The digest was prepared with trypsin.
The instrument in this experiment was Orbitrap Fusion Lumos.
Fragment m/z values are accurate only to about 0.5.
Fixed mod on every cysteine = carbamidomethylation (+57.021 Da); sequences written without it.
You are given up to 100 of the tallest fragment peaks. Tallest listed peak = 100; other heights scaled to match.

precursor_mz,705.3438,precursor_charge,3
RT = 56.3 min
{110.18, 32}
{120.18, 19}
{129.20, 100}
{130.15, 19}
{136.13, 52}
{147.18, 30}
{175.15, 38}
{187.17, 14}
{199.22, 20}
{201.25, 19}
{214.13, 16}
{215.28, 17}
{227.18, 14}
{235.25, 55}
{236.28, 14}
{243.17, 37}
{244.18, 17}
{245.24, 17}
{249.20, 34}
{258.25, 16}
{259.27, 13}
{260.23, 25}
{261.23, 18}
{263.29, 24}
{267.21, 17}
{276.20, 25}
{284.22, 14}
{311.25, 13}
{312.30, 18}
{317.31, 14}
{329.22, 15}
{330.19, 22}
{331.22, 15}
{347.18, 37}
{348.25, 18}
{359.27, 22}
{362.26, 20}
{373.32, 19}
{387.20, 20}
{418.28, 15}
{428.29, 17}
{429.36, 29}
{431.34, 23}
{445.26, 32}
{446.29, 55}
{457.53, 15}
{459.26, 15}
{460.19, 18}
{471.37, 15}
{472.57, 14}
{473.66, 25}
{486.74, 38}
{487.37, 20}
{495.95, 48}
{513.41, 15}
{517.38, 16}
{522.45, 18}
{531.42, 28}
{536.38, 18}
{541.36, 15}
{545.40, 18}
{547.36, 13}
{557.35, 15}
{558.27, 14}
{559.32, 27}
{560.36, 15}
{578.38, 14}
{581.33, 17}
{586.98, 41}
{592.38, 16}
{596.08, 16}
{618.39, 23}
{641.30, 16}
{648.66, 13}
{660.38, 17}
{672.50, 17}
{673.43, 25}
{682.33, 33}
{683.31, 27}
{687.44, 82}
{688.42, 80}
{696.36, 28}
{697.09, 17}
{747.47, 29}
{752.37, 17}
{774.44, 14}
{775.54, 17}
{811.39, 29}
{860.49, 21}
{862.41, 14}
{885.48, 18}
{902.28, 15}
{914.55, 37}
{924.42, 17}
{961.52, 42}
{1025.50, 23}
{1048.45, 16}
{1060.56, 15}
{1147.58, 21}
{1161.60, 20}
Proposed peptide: KFQYGQHTVTLETGM[Oxidation]MAR [55%]; or KFQYGQHTVTLETGMM[Oxidation]AR [40%]
Observed mass: 2113.010 Da
Ion assignments, taking the likeliest candidate: 110.18 -> immonium H | 120.18 -> immonium F | 136.13 -> immonium Y | 175.15 -> y1 | 258.25 -> b2-H2O | 276.20 -> b2 | 284.22 -> b4 2+ | 387.20 -> b3-NH3 | 445.26 -> b7 2+ | 495.95 -> b8 2+ | 513.41 -> y9 2+ | 545.40 -> b9 2+ | 581.33 -> y5 | 586.98 -> b10-H2O 2+ | 596.08 -> b10 2+ | 682.33 -> y6 | 752.37 -> b6 | 774.44 -> y14 2+ | 811.39 -> y7 | 924.42 -> y8 | 961.52 -> b17-H2O 2+ | 1025.50 -> y9